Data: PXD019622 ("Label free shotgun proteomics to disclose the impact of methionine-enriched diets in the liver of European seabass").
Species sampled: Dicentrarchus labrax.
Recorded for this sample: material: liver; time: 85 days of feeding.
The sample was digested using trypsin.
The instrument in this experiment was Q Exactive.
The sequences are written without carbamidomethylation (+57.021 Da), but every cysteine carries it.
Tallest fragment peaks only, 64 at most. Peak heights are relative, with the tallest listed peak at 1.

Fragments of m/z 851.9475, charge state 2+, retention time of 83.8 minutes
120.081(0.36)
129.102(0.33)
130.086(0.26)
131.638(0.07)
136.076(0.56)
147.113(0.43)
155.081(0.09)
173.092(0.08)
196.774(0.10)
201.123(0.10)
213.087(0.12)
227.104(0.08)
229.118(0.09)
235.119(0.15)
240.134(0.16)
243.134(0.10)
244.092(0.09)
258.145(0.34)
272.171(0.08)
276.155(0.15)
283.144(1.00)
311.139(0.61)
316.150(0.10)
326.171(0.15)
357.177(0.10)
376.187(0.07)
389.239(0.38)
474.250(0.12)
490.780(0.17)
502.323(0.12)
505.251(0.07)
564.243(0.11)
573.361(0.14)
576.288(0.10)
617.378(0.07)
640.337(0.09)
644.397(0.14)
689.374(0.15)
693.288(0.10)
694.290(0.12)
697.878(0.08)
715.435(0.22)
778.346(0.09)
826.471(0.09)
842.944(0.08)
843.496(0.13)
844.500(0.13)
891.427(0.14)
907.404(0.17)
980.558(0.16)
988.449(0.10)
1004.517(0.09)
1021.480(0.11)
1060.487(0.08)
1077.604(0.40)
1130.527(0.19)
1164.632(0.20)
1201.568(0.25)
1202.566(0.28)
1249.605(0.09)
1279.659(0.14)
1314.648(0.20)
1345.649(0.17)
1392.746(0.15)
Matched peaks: 120.081 -> imm F | 129.102 -> y1-H2O | 130.086 -> y1-NH3 | 136.076 -> imm Y | 147.113 -> y1 | 201.123 -> internal LD-CO | 229.118 -> internal LD | 235.119 -> internal PH | 243.134 -> internal LE | 258.145 -> y2-H2O | 276.155 -> y2 | 283.144 -> a2 | 311.139 -> b2 | 316.150 -> internal LDS | 376.187 -> internal FLD | 389.239 -> y3 | 490.780 -> y9^2 | 502.323 -> y4 | 505.251 -> internal PHQAA | 573.361 -> y5 | 576.288 -> internal PHQAAA | 640.337 -> y12^2 | 644.397 -> y6 | 715.435 -> y7 | 826.471 -> y8-NH3 | 842.944 -> precursor-H2O^2 | 843.496 -> y8 | 844.500 -> y8+i | 980.558 -> y9 | 988.449 -> b8 | 1077.604 -> y10 | 1130.527 -> b10 | 1164.632 -> y11 | 1201.568 -> b11 | 1202.566 -> b11+i | 1279.659 -> y12 | 1314.648 -> b12 | 1392.746 -> y13
Peptide matches: {"YFLDSPHQAAAILEK": "confident, 99%"}
Mods: none; Molecular formula: C79H119N19O23; Monoisotopic mass: 1701.8726 Da; Cleavages seen: 13 of 14; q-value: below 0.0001; Protein: Putative hydroxypyruvate isomerase (hyi, A0A8P4GHF6); Protein positions: 161-175; Protein's organism: Dicentrarchus labrax; Residues whose order the peaks leave open: Y1-F2